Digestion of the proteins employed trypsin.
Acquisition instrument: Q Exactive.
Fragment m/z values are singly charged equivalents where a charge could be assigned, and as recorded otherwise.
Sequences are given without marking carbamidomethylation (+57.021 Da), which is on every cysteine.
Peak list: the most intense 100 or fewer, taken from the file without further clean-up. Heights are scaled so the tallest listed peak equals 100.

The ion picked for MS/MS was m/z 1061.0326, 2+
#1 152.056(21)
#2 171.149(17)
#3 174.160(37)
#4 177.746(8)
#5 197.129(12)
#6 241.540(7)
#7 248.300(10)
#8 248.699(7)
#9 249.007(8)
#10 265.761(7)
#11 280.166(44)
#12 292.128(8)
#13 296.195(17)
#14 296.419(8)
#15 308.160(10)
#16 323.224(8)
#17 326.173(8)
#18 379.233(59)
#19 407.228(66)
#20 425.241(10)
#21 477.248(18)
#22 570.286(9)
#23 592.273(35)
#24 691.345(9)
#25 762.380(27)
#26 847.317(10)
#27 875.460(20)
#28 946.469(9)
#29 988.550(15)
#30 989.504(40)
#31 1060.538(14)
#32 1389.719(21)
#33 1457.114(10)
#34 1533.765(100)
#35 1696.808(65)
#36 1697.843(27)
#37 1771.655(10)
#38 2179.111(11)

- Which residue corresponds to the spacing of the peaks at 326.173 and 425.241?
  The residue matching the gap of 99.068 is valine (V), residue mass 99.068.

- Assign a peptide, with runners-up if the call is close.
  EPVVYGSGDQTILAVDCGLK
Probability correct: 0.99

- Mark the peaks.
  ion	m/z
y15	1533.765
b4-H2O	407.228
y16	1696.808
y5	592.273
y7	762.380
y13	1389.719
y8	875.460
y4	477.248
int(PVV)	296.195
y9	988.550
int(PV)	197.129
b4	425.241
b3-H2O	308.160
b5-H2O	570.286
y6	691.345
b3	326.173

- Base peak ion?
  The peak at m/z 1533.765 comes from y15, that is, the last 15 residues (GSGDQTILAVDCGLK), charge 1+.

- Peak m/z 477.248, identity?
  m/z 477.248 = y4; the last 4 residues (CGLK), charge 1+.

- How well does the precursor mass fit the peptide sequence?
  The theoretical m/z is 1061.0303, which gives an error of +2.2 ppm.

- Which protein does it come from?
  Multifunctional protein pyr-1 (pyr-1, Q18990), residues 170 to 189.